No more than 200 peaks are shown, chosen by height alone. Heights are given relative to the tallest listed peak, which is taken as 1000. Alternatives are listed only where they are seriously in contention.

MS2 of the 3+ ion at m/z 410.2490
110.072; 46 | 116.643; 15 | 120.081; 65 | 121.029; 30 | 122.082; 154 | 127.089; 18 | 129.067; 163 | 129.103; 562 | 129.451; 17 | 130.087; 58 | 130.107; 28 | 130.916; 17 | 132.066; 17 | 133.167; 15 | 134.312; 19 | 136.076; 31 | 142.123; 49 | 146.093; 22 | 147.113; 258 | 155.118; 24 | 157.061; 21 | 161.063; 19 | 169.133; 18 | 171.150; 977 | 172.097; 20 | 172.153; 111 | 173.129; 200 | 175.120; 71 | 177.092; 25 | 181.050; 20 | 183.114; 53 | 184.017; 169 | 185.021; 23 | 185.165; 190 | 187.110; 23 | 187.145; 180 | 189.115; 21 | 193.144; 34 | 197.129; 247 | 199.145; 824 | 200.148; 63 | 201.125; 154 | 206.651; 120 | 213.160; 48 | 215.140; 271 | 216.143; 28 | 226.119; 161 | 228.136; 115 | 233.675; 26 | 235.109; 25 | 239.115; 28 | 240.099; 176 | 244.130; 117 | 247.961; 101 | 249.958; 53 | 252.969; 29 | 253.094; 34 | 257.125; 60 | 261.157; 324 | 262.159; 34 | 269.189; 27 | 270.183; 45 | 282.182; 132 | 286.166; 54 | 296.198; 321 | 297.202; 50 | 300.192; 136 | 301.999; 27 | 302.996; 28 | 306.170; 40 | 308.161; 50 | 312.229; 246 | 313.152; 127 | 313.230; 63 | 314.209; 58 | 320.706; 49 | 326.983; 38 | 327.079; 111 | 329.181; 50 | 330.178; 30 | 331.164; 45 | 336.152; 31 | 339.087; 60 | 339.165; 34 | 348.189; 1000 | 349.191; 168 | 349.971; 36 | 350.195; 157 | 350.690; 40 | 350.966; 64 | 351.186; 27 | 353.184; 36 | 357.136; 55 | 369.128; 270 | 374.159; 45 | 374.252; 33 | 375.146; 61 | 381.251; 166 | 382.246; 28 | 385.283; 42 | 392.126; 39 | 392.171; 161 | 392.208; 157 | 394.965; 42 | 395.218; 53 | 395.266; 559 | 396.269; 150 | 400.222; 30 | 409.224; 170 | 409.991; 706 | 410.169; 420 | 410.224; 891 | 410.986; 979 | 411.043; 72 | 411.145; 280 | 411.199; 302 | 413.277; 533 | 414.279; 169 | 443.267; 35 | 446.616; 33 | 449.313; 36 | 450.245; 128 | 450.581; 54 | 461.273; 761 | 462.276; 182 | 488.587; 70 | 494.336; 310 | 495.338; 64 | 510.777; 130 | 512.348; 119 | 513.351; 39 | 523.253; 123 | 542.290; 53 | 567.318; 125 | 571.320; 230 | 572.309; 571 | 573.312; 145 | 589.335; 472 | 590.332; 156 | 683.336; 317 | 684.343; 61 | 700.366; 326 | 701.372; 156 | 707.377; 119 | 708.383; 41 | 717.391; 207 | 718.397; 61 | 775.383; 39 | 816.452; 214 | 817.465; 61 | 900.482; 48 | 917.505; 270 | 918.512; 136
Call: VVITVQQLSNK - 99%
Calculated monoisotopic mass: 1227.7187 Da
Precursor error: +5.3 ppm
Explained intensity: 56%
Protein's organism: Homo sapiens
Stretches of unproven order: none
Peak labels: 147.113 y_1 | 261.157 y_2 | 348.189 y_3 | 461.273 y_4 | 589.335 y_5 | 717.391 y_6 | 917.505 y_8 | 199.145 b_2 | 312.229 b_3 | 413.277 b_4 | 512.348 b_5 | 129.103 y_1-18 | 130.087 y_1-17 | 244.130 y_2-17 | 330.178 y_3-18 | 331.164 y_3-17 | 443.267 y_4-18 | 571.320 y_5-18 | 572.309 y_5-17 | 286.166 y_5-18^2 | 700.366 y_6-17 | 400.222 y_7-17^2 | 900.482 y_8-17 | 395.266 b_4-18 | 494.336 b_5-18 | 171.150 a_2 | 385.283 a_4 | 173.129 int TV-28 | 183.114 int TV-18 | 185.165 int VI-28 | 187.145 int IT-28 | 197.129 int IT-18 | 201.125 int TV | 213.160 int VI | 215.140 int IT | 228.136 int VQ | 257.125 int QQ | 296.198 int VIT-18 | 314.209 int VIT | 329.181 int TVQ | 130.107 y_1-18+i | 172.153 a_2+i | 200.148 b_2+i | 216.143 int IT+i | 262.159 y_2+i | 297.202 int VIT-18+i | 313.230 b_3+i | 349.191 y_3+i | 396.269 b_4-18+i | 414.279 b_4+i | 462.276 y_4+i | 495.338 b_5-18+i | 513.351 b_5+i | 573.312 y_5-17+i | 701.372 y_6-17+i | 718.397 y_6+i | 918.512 y_8+i

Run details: The material is from Homo sapiens. Digest: trypsin. Ions fragmented via HCD.